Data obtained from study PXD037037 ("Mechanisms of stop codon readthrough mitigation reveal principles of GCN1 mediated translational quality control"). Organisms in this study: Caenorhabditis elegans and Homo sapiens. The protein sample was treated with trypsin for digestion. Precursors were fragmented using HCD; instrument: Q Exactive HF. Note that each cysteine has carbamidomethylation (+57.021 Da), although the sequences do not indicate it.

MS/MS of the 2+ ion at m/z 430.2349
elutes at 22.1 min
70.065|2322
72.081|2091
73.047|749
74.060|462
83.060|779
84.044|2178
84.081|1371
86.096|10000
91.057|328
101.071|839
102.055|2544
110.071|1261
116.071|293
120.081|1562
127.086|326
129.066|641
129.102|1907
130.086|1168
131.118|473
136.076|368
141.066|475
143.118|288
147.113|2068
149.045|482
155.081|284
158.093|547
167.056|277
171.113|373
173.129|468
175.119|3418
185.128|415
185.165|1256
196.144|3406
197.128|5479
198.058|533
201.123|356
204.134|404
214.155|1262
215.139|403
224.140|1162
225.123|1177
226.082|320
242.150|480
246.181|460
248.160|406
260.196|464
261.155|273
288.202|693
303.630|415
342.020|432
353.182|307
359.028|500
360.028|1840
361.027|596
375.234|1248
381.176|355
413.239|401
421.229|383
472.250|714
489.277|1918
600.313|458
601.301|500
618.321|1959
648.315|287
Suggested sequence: QLENSLR
P(correct): 0.99
Lower-ranked matches: none found
Modifications: none
Elemental formula: C35H62N12O13
Calculated monoisotopic mass: 858.4559 Da
Explained intensity: 44%
Cleavages seen: 5 of 6
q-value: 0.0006
Precursor neutral mass: 858.455 Da
Peak labels: 175.119: y1+, 288.202: y2+, 375.234: y3+, 489.277: y4+, 618.321: y5+, 242.150: b2+, 158.093: y1-NH3+, 472.250: y4-NH3+, 600.313: y5-H2O+, 224.140: b2-H2O+, 225.123: b2-NH3+, 353.182: b3-H2O+, 101.071: a1+, 214.155: a2+, 421.229: precursor-H2O++, 84.044: E-H2O immonium, 86.096: L/I immonium, 102.055: E immonium